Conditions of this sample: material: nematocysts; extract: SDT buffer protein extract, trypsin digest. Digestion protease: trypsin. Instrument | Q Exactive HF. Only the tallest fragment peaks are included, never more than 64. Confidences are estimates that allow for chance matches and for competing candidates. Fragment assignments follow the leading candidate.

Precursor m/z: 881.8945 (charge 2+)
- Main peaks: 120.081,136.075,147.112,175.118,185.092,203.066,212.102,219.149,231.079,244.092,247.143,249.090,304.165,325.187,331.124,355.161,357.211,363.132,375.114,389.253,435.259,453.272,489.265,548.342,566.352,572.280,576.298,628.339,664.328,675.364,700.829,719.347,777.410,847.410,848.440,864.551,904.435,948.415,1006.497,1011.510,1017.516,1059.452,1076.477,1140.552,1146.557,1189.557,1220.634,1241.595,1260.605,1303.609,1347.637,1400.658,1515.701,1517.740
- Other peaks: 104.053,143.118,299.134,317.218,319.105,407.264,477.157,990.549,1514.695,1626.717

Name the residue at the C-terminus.
That is arginine (R).

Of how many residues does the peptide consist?
Its length is 14 residues.

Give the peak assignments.
175.12 is y(1) +R | 572.28 is y(4) +SYF | 719.35 is y(5) +F | 948.42 is y(7) +ND | 1076.48 is y(8) +Q | 1189.56 is y(9) +I | 1303.61 is y(10) +N | 1400.66 is y(11) +P | 700.83 is y(11)++ | 1514.70 is y(12) +N | 249.09 is b(2) +M[+15.9949]T | 363.13 is b(3) +N | 1059.45 is y(8)-NH3 | 185.09 is b(2)-CH4SO | 231.08 is b(2)-H2O | 299.13 is b(3)-CH4SO | 325.19 is int PNI | 104.05 is M immonium | 120.08 is F immonium | 136.08 is Y immonium | 1515.70 is y(12) iso1

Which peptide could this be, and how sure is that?
M[+15.9949]TNPNIQNDFSYFR (prob. 99%)
Looks chimeric with: FVGLSNELGGDVSDQVK, charge 2, m/z 882.44; its peaks: 147.11 is y(1) | 247.14 is b(2) | 304.17 is b(3) | 489.27 is y(4) | 576.30 is y(5) | 675.36 is y(6) | 847.41 is y(8) | 904.44 is y(9) | 1017.52 is y(10) | 1146.56 is y(11) | 1260.61 is y(12) | 1347.64 is y(13) | 1517.74 is y(15)